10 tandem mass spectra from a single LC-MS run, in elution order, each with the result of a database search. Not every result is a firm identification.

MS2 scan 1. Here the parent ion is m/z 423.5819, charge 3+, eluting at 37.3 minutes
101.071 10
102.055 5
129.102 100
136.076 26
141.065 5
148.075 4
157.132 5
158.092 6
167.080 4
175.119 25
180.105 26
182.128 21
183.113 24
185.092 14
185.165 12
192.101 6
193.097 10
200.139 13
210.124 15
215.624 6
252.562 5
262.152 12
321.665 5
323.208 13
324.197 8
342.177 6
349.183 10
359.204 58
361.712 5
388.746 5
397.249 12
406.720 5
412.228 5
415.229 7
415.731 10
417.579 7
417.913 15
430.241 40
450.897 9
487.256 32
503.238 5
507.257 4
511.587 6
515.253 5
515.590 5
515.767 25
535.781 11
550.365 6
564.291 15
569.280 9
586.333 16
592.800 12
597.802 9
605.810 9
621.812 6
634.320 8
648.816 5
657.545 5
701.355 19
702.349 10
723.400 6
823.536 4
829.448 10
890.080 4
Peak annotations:
y1	175.12
y4	586.33
y5	701.36
y6	829.45
y6 2+	415.23
y1-NH3	158.09
y5-H2O 2+	342.18
y6-NH3 2+	406.72
b5-H2O	550.37
p-H2O 3+	417.58
ID: TPLKKDE(cam)KPR, probability 25% or TPLKKDEK(cam)PR, probability 10%
Same sequence; the site is what is uncertain.
Observed mass: 1267.724 Da

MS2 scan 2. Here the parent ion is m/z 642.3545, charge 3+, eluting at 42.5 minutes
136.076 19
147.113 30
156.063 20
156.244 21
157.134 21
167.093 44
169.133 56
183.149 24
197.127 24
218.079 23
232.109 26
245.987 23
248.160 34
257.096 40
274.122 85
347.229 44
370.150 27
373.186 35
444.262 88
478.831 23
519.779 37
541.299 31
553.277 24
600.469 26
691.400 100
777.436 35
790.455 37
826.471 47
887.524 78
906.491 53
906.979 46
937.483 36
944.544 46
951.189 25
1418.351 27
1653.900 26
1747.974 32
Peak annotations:
y1	147.11
y2	248.16
y3	347.23
y6	691.40
y7	790.46
y8	887.52
y8 2+	444.26
y14 2+	826.47
y15 2+	906.49
b2	274.12
b3	373.19
b7	937.48
b8 2+	519.78
internal-PV-CO	169.13
internal-PV	197.13
internal-PVSEK	541.30
internal-H(cam)EKT	553.28
ID: LC(cam)VLH(cam)EKTPVSEKVTK, probability 35% or LC(cam)VLHE(cam)KTPVSEKVTK, probability 25% or LC(cam)VLHEK(cam)TPVSEKVTK, probability 10%
Same sequence; the site is what is uncertain.
Observed mass: 1924.042 Da

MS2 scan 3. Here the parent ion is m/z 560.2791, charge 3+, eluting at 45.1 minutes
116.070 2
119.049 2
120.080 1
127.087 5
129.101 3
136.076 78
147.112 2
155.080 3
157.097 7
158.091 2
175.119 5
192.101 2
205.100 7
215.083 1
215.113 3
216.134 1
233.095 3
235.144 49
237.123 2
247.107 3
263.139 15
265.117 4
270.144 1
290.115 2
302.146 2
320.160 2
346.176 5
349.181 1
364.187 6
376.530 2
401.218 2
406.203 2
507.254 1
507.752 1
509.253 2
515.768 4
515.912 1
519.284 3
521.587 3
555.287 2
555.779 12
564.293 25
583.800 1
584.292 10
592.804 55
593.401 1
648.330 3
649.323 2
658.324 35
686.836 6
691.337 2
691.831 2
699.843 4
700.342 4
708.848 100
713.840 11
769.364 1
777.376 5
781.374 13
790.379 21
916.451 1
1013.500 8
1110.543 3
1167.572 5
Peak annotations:
y1	175.12
y3	349.18
y5	648.33
y6	777.38
y8 2+	515.77
y9 2+	564.29
y10 2+	592.80
y11 2+	658.32
y12 2+	708.85
y13 2+	790.38
b2	263.14
b3	364.19
y1-NH3	158.09
y7-NH3	916.45
y9-NH3	1110.54
y9-H2O 2+	555.29
y9-NH3 2+	555.78
y10-NH3	1167.57
y10-H2O 2+	583.80
y10-NH3 2+	584.29
y11-H2O 2+	649.32
y12-H2O 2+	699.84
y13-H2O 2+	781.37
b3-H2O	346.18
b12-H2O 2+	700.34
a2	235.14
internal-GP-CO	127.09
internal-GP	155.08
internal-TM-CO	205.10
internal-TM-H2O	215.08
internal-TM	233.10
internal-YT-CO	237.12
internal-YT-H2O	247.11
internal-YT	265.12
internal-TMG	290.12
imm Y	136.08
ID: VYTMGPPREE(cam)LSSR, probability 20% or VYTMGPPRE(cam)ELSSR, probability 10%
Same sequence; the site is what is uncertain.
Observed mass: 1677.815 Da

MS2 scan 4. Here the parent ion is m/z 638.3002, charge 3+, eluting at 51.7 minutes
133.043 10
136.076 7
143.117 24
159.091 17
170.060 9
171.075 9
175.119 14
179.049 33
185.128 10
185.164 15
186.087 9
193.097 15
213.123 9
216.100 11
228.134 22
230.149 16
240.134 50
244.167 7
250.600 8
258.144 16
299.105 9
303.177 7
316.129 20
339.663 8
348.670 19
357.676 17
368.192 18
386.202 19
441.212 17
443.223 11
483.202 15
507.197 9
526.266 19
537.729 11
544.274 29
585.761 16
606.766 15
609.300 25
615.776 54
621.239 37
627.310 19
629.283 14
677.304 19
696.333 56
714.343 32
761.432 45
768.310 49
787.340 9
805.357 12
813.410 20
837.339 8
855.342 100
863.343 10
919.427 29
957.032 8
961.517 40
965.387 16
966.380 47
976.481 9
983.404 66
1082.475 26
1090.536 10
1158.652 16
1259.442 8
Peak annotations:
y1	179.05
y4	507.20
y5	621.24
y6	768.31
y7	855.34
y8	983.40
y9	1082.48
b2	258.14
b3	386.20
b4	443.22
b5	544.27
y7-H2O	837.34
y8-H2O	965.39
y8-NH3	966.38
y8-H2O 2+	483.20
b2-H2O	240.13
b3-H2O	368.19
b5-H2O	526.27
b6-H2O	627.31
b7-H2O	714.34
b8-H2O	813.41
a2	230.15
internal-QG	186.09
internal-VQ	228.13
imm C(cam)	133.04
ID: (cam)-VTQGTTSVVQSFNRGDC(cam), probability 75%
Observed mass: 1911.879 Da

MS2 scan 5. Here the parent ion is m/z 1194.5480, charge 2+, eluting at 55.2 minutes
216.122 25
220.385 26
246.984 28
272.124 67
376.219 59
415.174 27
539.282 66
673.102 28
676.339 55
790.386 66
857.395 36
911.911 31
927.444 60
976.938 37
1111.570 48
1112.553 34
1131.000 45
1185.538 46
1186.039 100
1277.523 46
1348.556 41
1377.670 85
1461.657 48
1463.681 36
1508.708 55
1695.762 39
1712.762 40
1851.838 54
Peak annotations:
y3	376.22
y4	539.28
y5	676.34
y6	790.39
y7	927.44
y9	1111.57
y11	1377.67
y12	1508.71
b3	272.12
b11	1277.52
b12	1348.56
b13	1461.66
b15	1712.76
y15-NH3	1851.84
y16-NH3 2+	976.94
p-H2O 2+	1185.54
p-NH3 2+	1186.04
internal-NHY	415.17
ID: GDVFTC(pam)SVMHEALHNHYTQK, probability 70%
Observed mass: 2387.081 Da

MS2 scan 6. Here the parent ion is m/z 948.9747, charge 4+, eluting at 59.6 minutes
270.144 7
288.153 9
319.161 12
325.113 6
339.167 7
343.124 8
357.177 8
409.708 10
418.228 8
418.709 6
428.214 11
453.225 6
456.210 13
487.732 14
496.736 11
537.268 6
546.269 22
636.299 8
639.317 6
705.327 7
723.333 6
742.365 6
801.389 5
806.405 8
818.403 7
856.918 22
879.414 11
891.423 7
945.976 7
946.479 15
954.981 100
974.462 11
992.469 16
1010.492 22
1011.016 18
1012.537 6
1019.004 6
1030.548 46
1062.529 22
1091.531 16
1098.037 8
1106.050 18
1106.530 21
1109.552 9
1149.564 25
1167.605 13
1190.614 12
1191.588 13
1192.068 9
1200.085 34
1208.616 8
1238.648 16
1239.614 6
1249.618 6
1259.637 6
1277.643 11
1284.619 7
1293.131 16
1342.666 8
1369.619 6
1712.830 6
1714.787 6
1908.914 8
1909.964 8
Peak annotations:
y2	319.16
y3	418.23
y7 3+	288.15
y9	1030.55
y10	1167.61
y11	1238.65
y14 2+	806.41
y15	1712.83
y15 2+	856.92
y17 2+	954.98
y18 2+	1019.00
y19 2+	1062.53
y20 2+	1106.05
y21 2+	1149.56
y22 2+	1200.09
y23 2+	1249.62
y24 2+	1293.13
y25 2+	1342.67
b6	636.30
b7	723.33
b10	1010.49
b11	1109.55
b12	1208.62
y9-H2O	1012.54
y17-H2O 2+	945.98
y17-NH3 2+	946.48
y24-NH3 2+	1284.62
b4-NH3	343.12
b5-NH3	456.21
b7-H2O	705.33
b8-H2O	818.40
b10-H2O	992.47
b11-H2O	1091.53
b12-H2O	1190.61
b12-NH3	1191.59
b13-H2O	1277.64
internal-PAT	270.14
ID: QSSGLYSLSSVVSVTSSSQPVTC(cam)NVAHPATNTKVD(cam)K, probability 70%
Observed mass: 3791.870 Da

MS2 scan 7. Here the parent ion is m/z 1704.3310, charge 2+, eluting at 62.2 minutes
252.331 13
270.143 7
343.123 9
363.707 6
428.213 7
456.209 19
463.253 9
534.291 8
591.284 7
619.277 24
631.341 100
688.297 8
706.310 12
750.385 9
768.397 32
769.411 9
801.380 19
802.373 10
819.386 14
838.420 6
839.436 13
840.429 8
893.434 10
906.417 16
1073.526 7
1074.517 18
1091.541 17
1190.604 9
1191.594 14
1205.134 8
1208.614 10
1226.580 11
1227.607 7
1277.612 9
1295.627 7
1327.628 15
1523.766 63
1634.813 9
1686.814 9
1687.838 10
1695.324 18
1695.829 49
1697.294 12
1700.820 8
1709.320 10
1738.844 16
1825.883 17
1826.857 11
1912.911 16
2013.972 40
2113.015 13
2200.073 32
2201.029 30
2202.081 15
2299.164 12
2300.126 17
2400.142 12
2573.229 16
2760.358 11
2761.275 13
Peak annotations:
y4	463.25
y5	534.29
y6	631.34
y7	768.40
y8	839.44
y11	1226.58
y12	1327.63
y14	1523.77
y16	1738.84
y17	1825.88
y18	1912.91
y19	2013.97
y20	2113.02
y21	2200.07
y22	2299.16
b12	1208.61
b13	1295.63
y7-H2O	750.39
y15-NH3	1634.81
y25-H2O 2+	1277.61
b4-NH3	343.12
b5-NH3	456.21
b6-NH3	619.28
b7-NH3	706.31
b8-NH3	819.39
b9-NH3	906.42
b11-H2O	1091.54
b12-H2O	1190.60
b12-NH3	1191.59
b27-NH3	2760.36
p-H2O 2+	1695.32
p-NH3 2+	1695.83
internal-PAT	270.14
ID: QSSGLYSLSSVVSVTSSSQPVTC(pam)NVAHPATNTK, probability 35%
Observed mass: 3406.647 Da

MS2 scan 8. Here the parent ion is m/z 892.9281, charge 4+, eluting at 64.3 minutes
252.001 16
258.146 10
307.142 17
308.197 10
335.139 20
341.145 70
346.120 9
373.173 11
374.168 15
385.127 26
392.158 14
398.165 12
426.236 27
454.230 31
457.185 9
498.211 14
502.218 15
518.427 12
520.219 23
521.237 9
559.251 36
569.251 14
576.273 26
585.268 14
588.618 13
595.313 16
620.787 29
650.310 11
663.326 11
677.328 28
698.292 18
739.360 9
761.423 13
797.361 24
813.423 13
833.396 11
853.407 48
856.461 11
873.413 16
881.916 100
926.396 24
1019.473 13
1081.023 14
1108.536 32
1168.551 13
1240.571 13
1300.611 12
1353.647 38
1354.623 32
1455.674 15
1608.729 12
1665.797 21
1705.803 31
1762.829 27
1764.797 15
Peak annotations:
y2	307.14
y4	521.24
y9	1168.55
y14	1665.80
y14 2+	833.40
y15	1762.83
y15 2+	881.92
y19 2+	1108.54
y19 3+	739.36
b3	385.13
b4	498.21
b5	569.25
b6	698.29
b7	797.36
b8	926.40
b10 2+	585.27
b11	1240.57
b11 2+	620.79
b12	1353.65
b12 2+	677.33
y6-NH3 2+	374.17
y15-NH3 2+	873.41
internal-EK	258.15
internal-LPP	308.20
internal-PEN	341.15
internal-EKD	373.17
internal-IPEN	454.23
internal-PPLTAD	595.31
ID: SHC(cam)IAEVEKDAIPENLPPLTADFAE(cam)DKDVC(cam)K, probability 15% or SHC(cam)IAEVEKDAIPENLPPLTADFAED(cam)KDVC(cam)K, probability 10% or SHC(cam)IAEVEKDAIPENLPPLTADFAEDK(cam)DVC(cam)K, probability 5%
Same sequence; the site is what is uncertain.
Observed mass: 3567.683 Da

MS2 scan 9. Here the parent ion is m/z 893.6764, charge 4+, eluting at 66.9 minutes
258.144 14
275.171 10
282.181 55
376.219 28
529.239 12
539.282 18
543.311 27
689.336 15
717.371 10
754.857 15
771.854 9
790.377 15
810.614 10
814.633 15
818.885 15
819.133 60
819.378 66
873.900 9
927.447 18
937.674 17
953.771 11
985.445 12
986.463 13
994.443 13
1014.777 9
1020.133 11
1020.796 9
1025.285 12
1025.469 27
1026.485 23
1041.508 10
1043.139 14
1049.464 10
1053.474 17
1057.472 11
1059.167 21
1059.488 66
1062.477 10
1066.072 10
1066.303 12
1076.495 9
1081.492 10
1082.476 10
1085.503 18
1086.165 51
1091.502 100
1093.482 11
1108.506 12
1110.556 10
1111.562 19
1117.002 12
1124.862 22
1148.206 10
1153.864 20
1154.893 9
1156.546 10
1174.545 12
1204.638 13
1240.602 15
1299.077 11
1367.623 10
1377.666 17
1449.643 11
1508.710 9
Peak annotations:
y2	275.17
y3	376.22
y4	539.28
y6	790.38
y7	927.45
y9	1111.56
y10	1240.60
y11	1377.67
y11 2+	689.34
y12	1508.71
y12 2+	754.86
y16 2+	985.45
y25 3+	1025.47
y27 3+	1091.50
y27 4+	818.89
y2-NH3	258.14
b3-H2O	282.18
ID: LSVPTSEWQRGDVFTC(pam)SVMHEALHNHYTQK, probability 35%
Observed mass: 3570.676 Da

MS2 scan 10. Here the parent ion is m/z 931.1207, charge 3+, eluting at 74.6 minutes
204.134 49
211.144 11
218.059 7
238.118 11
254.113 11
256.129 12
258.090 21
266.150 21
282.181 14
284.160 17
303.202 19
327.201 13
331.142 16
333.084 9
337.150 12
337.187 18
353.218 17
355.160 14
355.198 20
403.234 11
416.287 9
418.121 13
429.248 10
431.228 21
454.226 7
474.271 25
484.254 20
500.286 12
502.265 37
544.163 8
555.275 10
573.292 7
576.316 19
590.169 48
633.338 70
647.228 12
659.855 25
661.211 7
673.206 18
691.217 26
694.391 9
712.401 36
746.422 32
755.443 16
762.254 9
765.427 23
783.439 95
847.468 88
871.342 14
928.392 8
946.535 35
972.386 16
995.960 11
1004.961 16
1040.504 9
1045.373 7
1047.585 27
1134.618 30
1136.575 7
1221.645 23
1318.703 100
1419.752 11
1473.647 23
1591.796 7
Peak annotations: no assignments
ID: none found
Observed mass: 2790.340 Da

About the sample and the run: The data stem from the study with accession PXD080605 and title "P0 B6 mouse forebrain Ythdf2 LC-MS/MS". Organism(s): Mus musculus. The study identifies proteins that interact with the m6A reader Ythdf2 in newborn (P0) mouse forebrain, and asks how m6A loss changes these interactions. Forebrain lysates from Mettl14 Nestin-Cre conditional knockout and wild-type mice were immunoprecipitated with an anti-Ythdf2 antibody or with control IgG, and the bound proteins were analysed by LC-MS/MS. Sample conditions: strain: C57BL/6; material: forebrain; time: postnatal day 0; genotype: Mettl14 conditional knockout (Nestin-Cre); treatment: IgG control pull-down; extract: co-immunoprecipitation, in-gel digest. Proteins were digested with trypsin. For these measurements the instrument was Q Exactive Plus and fragmentation was done by HCD.